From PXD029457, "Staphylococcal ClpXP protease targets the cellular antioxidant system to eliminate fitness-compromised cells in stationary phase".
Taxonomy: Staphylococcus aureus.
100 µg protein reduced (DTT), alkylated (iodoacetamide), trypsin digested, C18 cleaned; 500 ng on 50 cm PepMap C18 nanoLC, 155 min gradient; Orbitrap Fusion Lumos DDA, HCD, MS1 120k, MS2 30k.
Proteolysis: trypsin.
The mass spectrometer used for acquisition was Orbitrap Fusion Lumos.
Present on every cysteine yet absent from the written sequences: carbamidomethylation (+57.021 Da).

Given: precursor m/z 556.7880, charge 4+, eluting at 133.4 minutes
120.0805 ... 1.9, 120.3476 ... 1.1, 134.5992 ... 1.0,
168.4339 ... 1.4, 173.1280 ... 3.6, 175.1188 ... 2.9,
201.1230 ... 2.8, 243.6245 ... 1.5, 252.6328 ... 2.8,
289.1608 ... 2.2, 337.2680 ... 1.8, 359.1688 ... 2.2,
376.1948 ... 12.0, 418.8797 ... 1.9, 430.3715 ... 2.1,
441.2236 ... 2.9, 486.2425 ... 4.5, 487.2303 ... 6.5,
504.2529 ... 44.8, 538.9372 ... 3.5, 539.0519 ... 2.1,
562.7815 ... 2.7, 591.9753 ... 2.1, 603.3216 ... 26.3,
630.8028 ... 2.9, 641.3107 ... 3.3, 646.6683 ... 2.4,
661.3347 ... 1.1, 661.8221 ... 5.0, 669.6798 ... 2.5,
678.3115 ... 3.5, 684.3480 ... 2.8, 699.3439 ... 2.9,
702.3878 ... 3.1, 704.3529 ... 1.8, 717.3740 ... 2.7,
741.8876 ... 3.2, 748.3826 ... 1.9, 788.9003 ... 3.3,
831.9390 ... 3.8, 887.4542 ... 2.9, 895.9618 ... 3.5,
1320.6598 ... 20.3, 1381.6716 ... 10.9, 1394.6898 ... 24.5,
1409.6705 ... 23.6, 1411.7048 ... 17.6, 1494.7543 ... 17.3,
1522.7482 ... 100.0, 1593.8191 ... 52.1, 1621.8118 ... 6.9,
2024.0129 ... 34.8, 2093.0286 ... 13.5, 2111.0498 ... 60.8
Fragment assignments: 175.1188 -> y1 +R, 289.1608 -> y2 +N, 376.1948 -> y3 +S, 504.2529 -> y4 +Q, 252.6328 -> y4^2, 603.3216 -> y5 +V, 702.3878 -> y6 +V, 1320.6598 -> y11, 717.3740 -> y12^2 +L, 2024.0129 -> y17, 2111.0498 -> y18 +S, 201.1230 -> b2 +IS, 678.3115 -> b6, 1394.6898 -> b12, 1522.7482 -> b13 +Q, 1621.8118 -> b14 +V, 359.1688 -> y3-17, 486.2425 -> y4-18, 487.2303 -> y4-17, 243.6245 -> y4-18^2, 2093.0286 -> y18-18, 887.4542 -> b8-17, 173.1280 -> a2, 1494.7543 -> a13, 1593.8191 -> a14, 120.0805 -> Imm-F
Shortlist:
* ISSFQDILPLLEQVVQSNR and a calcium ion in place of two protons (+37.947 Da), position not fixed by the fragments	90%